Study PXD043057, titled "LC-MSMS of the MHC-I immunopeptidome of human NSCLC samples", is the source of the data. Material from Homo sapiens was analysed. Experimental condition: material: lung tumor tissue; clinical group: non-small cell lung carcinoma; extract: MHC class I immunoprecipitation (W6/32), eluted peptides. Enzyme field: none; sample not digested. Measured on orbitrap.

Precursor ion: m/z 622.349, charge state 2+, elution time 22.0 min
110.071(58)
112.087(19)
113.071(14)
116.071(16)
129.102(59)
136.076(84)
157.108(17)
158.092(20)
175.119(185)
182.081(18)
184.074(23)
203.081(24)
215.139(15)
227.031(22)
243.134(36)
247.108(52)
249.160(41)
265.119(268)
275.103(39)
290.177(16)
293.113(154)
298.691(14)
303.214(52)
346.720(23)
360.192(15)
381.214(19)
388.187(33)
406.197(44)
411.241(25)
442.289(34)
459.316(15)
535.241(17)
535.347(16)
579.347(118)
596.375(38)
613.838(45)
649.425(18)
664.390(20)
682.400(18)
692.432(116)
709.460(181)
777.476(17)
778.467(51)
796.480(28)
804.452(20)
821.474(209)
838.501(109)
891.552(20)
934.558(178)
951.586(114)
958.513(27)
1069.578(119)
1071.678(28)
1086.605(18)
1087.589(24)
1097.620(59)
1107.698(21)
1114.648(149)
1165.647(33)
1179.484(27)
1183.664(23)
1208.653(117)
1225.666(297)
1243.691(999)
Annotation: {"175.119": "y1", "303.214": "y2", "459.316": "y3", "596.375": "y4", "298.691": "y4(2+)", "709.460": "y5", "838.501": "y6", "951.586": "y7", "1114.648": "y8", "293.113": "b2", "406.197": "b3", "535.241": "b4", "1069.578": "b8", "157.108": "y1-H2O", "158.092": "y1-NH3", "442.289": "y3-NH3", "579.347": "y4-NH3", "290.177": "y4-NH3(2+)", "692.432": "y5-NH3", "346.720": "y5-NH3(2+)", "821.474": "y6-NH3", "411.241": "y6-NH3(2+)", "934.558": "y7-NH3", "1097.620": "y8-NH3", "275.103": "b2-H2O", "388.187": "b3-H2O", "265.119": "a2", "613.838": "p-NH3(2+)", "1243.691": "p", "215.139": "internal IE-CO", "243.134": "internal IE", "535.347": "internal LHRK", "110.071": "immonium H", "112.087": "immonium R-NH3", "136.076": "immonium Y"}
What it could be:
- EYIELHRKR (almost certain)
Modifications: none
Calculated mass: 1242.6833 Da
Share of listed intensity explained: 77%
Bond coverage: 8 of 8
Precursor neutral mass: 1242.683 Da
Residues the ladder does not order: none